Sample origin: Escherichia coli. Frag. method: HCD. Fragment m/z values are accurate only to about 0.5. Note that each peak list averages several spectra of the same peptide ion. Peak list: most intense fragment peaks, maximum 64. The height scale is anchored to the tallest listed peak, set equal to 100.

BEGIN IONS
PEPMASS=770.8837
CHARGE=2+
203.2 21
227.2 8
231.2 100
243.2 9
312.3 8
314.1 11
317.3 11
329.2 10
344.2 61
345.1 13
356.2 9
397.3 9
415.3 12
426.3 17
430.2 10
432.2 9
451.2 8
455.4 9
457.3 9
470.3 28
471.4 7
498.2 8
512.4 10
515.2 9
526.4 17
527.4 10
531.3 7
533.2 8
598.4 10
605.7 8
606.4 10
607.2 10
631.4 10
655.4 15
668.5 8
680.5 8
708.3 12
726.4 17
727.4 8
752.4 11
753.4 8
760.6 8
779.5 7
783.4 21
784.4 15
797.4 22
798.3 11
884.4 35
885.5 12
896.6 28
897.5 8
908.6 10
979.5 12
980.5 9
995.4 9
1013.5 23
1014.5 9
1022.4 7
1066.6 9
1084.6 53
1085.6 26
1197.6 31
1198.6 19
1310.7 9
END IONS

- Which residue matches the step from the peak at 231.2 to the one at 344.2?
  The interval measures 113.0 and matches leucine or isoleucine (L/I), residue mass 113.1.

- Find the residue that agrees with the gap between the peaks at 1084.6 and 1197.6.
  Delta = 113.0; match: leucine or isoleucine (L/I) (residue mass 113.1).

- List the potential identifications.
  TEIIAETGAGQHGVAS (near certain)

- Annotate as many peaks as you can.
  203.2  a2
231.2  b2
344.2  b3
457.3  b4
470.3  y5
471.4  y5 isotope
498.2  y11-H2O^2
598.4  y6
655.4  y7
726.4  y8
727.4  y8 isotope
783.4  y9
797.4  b8-H2O
798.3  b8-H2O isotope
884.4  y10
885.5  y10 isotope
1013.5  y11
1014.5  y11 isotope
1084.6  y12
1085.6  y12 isotope
1197.6  y13
1198.6  y13 isotope
1310.7  y14

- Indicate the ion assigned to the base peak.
  The ion at m/z 231.2 is b2, corresponding to the first 2 residues (TE), charge 1+.

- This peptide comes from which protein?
  Tryptophan synthase beta chain (trpB, P0A879), residues 104 to 119.

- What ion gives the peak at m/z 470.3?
  m/z 470.3 is labelled y5, which refers to the last 5 residues (HGVAS), charge 1+.